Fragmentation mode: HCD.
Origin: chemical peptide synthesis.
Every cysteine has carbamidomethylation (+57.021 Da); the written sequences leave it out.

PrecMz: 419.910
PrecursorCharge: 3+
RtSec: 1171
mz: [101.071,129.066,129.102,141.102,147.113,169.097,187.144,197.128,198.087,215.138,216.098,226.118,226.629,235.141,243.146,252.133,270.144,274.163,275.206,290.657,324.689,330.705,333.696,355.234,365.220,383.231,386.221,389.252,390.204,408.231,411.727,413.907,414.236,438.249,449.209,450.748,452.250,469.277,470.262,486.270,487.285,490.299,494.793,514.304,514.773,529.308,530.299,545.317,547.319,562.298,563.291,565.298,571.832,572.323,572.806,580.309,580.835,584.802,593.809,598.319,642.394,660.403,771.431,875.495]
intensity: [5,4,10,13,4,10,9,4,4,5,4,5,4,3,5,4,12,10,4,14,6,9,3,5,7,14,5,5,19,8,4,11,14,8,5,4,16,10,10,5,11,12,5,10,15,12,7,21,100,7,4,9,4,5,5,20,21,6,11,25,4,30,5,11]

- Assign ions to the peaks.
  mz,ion
147.11,y(1)
275.21,y(2)
389.25,y(3)
490.30,y(4)
547.32,y(5)
274.16,y(5) 2+
660.40,y(6)
330.71,y(6) 2+
875.50,y(8)
438.25,y(8) 2+
494.79,y(9) 2+
545.32,y(10) 2+
580.84,y(11) 2+
169.10,b(2)
270.14,b(3)
383.23,b(4)
470.26,b(5)
598.32,b(6)
129.10,y(1)-H2O
529.31,y(5)-H2O
642.39,y(6)-H2O
771.43,y(7)-NH3
386.22,y(7)-NH3 2+
571.83,y(11)-H2O 2+
572.32,y(11)-NH3 2+
252.13,b(3)-H2O
365.22,b(4)-H2O
452.25,b(5)-H2O
580.31,b(6)-H2O
141.10,a(2)
355.23,a(4)
413.91,precursor-H2O 3+
414.24,precursor-NH3 3+
187.14,int TL-CO
197.13,int TL-H2O
198.09,int SQ-H2O
215.14,int TL
216.10,int SQ
243.15,int NK
101.07,immonium Q

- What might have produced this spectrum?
    PATLSQIGTNKK (prob. 0.99)